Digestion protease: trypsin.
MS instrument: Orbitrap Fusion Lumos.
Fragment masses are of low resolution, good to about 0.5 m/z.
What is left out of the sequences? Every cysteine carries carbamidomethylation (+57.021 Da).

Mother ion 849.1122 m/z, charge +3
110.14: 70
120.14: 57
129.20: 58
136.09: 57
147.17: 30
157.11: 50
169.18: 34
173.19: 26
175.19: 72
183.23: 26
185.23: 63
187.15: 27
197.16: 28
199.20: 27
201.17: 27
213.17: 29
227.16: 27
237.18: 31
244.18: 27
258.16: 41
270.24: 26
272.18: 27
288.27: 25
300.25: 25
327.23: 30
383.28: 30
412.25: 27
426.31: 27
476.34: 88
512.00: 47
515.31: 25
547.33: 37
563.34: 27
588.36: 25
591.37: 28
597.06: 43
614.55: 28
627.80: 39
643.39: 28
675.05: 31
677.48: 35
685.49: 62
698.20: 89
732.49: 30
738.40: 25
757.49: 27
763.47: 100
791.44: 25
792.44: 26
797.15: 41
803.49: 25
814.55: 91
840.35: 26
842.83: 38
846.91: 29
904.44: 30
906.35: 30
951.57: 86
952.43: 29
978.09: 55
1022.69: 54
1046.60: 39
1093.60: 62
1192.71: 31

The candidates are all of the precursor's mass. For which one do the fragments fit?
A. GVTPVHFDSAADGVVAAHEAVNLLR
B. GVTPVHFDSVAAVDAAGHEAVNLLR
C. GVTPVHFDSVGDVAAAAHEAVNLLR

A
A count of matched b and y ions gives 28 for A, 19 for B and 22 for C.

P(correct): 0.99
Matched peaks:
110.14	imm H
120.14	imm F
129.20	a2
157.11	b2
175.19	y1
201.17	y3(2+)
258.16	b3
270.24	y2-H2O
288.27	y2
383.28	y3-H2O
426.31	a5
476.34	y8(2+)
515.31	y4
547.33	y10(2+)
563.34	a6
591.37	b6
597.06	y11(2+)
614.55	y5
627.80	b13(2+)
675.05	y13(2+)
677.48	b14(2+)
685.49	y6
698.20	y20(3+)
732.49	y14(2+)
738.40	b7
763.47	y22(3+)
803.49	y16(2+)
814.55	y7
846.91	y17(2+)
904.44	y18(2+)
951.57	y8
952.43	y8+i
978.09	y19(2+)
1022.69	y9
1046.60	y20(2+)
1093.60	y10
1192.71	y11